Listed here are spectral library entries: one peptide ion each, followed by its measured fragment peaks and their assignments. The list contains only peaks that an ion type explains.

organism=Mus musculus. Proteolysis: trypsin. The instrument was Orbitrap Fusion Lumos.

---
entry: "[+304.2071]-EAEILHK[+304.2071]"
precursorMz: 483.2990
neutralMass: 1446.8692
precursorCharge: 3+
masses: [110.072, 294.695, 305.215, 434.261, 451.323, 505.300, 588.384, 606.348, 634.340, 747.424, 860.514]
heights: [100, 29, 17, 14, 61, 20, 24, 18, 96, 28, 9]
label: ["imm H", "y2++", "whole tag", "b1", "y1", "b2", "y2", "a3", "b3", "b4", "b5"]
Posterior probability: 0.99

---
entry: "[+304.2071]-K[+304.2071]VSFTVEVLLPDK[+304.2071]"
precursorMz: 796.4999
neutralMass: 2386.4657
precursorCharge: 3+
masses: [120.082, 229.119, 305.215, 332.205, 369.267, 418.803, 451.324, 462.314, 535.851, 566.346, 577.374, 586.371, 626.906, 627.397, 635.909, 663.403, 700.428, 737.520, 749.963, 750.464, 776.489, 1399.839]
heights: [14, 4, 16, 9, 6, 3, 42, 9, 13, 18, 6, 31, 10, 6, 28, 86, 100, 6, 21, 23, 12, 6]
label: ["imm F", "int VE", "whole tag", "y3++", "b1++", "b2++", "y1", "b3++", "b4++", "y2", "b5-H2O++", "b5++", "b6-H2O++", "b6-NH3++", "b6++", "y3", "b7++", "b1", "b8++", "b8++ isotope", "y4", "b7"]
Posterior probability: 0.99

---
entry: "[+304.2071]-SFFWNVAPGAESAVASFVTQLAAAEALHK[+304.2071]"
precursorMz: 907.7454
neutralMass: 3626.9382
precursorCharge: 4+
masses: [110.071, 120.081, 155.082, 159.092, 212.102, 226.120, 230.114, 242.149, 301.129, 325.187, 329.183, 355.164, 392.249, 451.324, 539.319, 588.382, 658.389, 686.387, 701.464, 772.507, 872.468, 895.502, 901.548, 958.517, 972.579, 986.512, 1043.618, 1057.587, 1085.583, 1114.658, 1156.623]
heights: [12, 31, 16, 44, 12, 28, 5, 5, 14, 5, 5, 41, 19, 55, 34, 53, 14, 100, 28, 17, 34, 7, 16, 5, 20, 62, 24, 6, 33, 21, 37]
label: ["imm H", "imm F", "int PG", "imm W", "int TQ-H2O", "int APG", "int TQ", "int QL", "int WN", "int VAPG", "int VTQ", "int PGAE", "b1", "y1", "b2", "y2", "a3", "b3", "y3", "y4", "b4", "y14++", "y5", "a5", "y6", "b5", "y7", "a6", "b6", "y8", "b7"]
Posterior probability: 0.99

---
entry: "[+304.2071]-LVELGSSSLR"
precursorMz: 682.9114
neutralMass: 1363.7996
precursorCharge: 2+
masses: [112.088, 158.094, 175.120, 271.178, 288.205, 305.217, 358.212, 390.306, 418.301, 517.371, 549.301, 589.303, 606.320, 646.413, 719.407, 759.500, 816.524, 831.426, 848.449, 903.562, 947.512, 972.572, 990.593, 1059.624, 1077.615, 1190.686]
heights: [8, 21, 100, 13, 12, 42, 6, 25, 50, 24, 9, 7, 18, 64, 80, 21, 17, 8, 29, 9, 43, 10, 6, 11, 7, 23]
label: ["imm R-NH3", "y1-NH3", "y1", "y2-NH3", "y2", "whole tag", "y3-NH3", "a1", "b1", "b2", "y5", "y6-NH3", "y6", "b3", "y7", "b4", "b5", "y8-NH3", "y8", "b6", "y9", "b7-H2O", "b7", "b8-H2O", "b8", "b9"]
Posterior probability: 0.99